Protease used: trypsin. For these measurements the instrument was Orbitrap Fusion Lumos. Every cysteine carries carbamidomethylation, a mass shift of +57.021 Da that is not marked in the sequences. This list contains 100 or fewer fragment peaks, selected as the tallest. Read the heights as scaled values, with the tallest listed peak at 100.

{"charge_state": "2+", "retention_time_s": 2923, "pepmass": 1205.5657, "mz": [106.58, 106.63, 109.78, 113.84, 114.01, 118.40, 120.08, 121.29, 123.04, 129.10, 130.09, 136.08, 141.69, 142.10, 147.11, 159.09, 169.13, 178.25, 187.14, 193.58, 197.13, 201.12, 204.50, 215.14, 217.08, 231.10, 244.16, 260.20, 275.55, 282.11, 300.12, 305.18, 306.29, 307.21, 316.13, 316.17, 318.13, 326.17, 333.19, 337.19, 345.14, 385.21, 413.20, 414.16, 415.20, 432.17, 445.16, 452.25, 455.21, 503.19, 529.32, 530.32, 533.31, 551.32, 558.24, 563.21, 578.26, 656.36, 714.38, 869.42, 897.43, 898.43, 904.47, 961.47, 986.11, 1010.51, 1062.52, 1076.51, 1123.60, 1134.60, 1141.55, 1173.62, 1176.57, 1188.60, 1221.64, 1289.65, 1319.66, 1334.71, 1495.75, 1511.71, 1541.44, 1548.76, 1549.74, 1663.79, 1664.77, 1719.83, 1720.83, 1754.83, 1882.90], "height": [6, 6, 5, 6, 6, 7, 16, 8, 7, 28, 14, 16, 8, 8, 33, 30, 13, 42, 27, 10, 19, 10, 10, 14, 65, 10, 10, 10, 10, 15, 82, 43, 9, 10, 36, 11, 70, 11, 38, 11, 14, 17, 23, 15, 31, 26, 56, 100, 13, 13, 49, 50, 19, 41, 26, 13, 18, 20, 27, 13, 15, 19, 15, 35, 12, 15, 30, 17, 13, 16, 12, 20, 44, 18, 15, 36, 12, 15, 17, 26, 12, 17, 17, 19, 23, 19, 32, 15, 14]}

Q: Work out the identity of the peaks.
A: 120.08 = F immonium, 129.10 = y1-H2O, 130.09 = y1-NH3, 136.08 = Y immonium, 147.11 = y1, 159.09 = W immonium, 217.08 = b2, 300.12 = b3-H2O, 305.18 = y3, 318.13 = b3, 345.14 = int. TQD, 413.20 = b4-H2O, 432.17 = int. STQD, 452.25 = y4, 503.19 = int. QDMQ, 533.31 = y5-H2O, 551.32 = y5, 714.38 = y6, 904.47 = y7, 961.47 = y8, 1062.52 = y9, 1176.57 = y10, 1289.65 = y11, 1548.76 = y13, 1663.79 = y14

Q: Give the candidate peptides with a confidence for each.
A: SETISTQDMQLNTGW[Trp->Kynurenin]YVFGTK [high]